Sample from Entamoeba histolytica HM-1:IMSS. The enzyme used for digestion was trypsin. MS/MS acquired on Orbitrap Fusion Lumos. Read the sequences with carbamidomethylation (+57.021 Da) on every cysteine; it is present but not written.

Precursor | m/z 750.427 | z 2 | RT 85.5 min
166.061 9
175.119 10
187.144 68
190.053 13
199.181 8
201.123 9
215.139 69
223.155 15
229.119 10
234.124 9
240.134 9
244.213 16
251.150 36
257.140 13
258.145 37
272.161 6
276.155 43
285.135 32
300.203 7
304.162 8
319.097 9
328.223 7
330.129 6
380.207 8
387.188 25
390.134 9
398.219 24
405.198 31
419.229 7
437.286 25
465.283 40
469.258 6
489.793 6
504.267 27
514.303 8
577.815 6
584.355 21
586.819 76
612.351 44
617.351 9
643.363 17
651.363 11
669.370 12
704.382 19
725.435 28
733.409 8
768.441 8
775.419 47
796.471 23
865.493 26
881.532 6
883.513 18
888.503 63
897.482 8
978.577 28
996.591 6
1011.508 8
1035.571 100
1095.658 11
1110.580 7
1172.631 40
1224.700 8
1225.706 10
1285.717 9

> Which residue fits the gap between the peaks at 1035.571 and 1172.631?
Measured gap 137.060 versus residue mass 137.059: a match to histidine (H).

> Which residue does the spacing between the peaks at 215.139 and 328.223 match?
The gap comes to 113.084. The residue that fits is leucine or isoleucine (L/I), residue mass 113.084.

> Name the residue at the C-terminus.
Lysine [K].

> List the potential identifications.
TLLHFIASIVEEK
Conf.: secure, 99%

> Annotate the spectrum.
187.144 -> a2; 201.123 -> SI internal; 215.139 -> b2; 223.155 -> LH-CO internal; 229.119 -> VE internal; 251.150 -> LH internal; 257.140 -> HF-CO internal; 258.145 -> y2-H2O; 272.161 -> IAS internal; 276.155 -> y2; 285.135 -> HF internal; 328.223 -> b3; 387.188 -> y3-H2O; 398.219 -> LHF internal; 405.198 -> y3; 419.229 -> FIAS internal; 437.286 -> a4; 465.283 -> b4; 469.258 -> HFIA internal; 489.793 -> b9-H2O++; 504.267 -> y4; 577.815 -> y10-H2O++; 584.355 -> a5; 586.819 -> y10++; 612.351 -> b5; 617.351 -> y5; 643.363 -> y11++; 704.382 -> y6; 725.435 -> b6; 775.419 -> y7; 796.471 -> b7; 865.493 -> b8-H2O; 888.503 -> y8; 978.577 -> b9-H2O; 996.591 -> b9; 1035.571 -> y9; 1095.658 -> b10; 1172.631 -> y10; 1224.700 -> b11; 1225.706 -> b11 isotope; 1285.717 -> y11

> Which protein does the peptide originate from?
Diaphanous protein, homolog 1, putative (EHI_118260, C4LZ08), residues 980 to 992.

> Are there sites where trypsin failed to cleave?
None present.